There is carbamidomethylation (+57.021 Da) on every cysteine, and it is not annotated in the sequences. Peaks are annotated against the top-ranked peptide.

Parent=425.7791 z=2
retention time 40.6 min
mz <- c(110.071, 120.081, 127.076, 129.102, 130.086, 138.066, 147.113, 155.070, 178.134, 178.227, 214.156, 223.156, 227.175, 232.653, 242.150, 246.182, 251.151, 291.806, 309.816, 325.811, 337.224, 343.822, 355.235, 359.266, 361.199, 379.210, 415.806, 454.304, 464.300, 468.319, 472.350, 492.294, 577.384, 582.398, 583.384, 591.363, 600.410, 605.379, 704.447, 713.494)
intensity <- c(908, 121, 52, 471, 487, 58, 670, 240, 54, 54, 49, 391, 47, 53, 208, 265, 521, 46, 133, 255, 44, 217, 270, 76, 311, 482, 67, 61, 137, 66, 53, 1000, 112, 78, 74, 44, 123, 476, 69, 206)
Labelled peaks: 147.113 y1+, 246.182 y2+, 359.266 y3+, 472.350 y4+, 600.410 y5+, 713.494 y6+, 251.151 b2+, 379.210 b3+, 492.294 b4+, 605.379 b5+, 704.447 b6+, 129.102 y1-H2O+, 130.086 y1-NH3+, 583.384 y5-NH3+, 361.199 b3-H2O+, 223.156 a2+, 464.300 a4+, 577.384 a5+, 214.156 int LQ-CO, 227.175 int IL, 242.150 int LQ, 355.235 int LQI, 454.304 int QILV, 468.319 int LQIL, 110.071 immonium H
Best candidate: HLQILVK, confident, 99%
Mods: none | Formula: C40H71N11O9 | Theoretical neutral mass: 849.5436 Da | Precursor mass error: +0.0 ppm | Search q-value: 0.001

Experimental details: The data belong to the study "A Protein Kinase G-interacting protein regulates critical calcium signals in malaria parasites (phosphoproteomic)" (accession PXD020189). The material is from Plasmodium berghei ANKA. Conditions of this sample: strain: ANKA. The digestion used trypsin. The mass spectrometer used for acquisition was Orbitrap Fusion Lumos.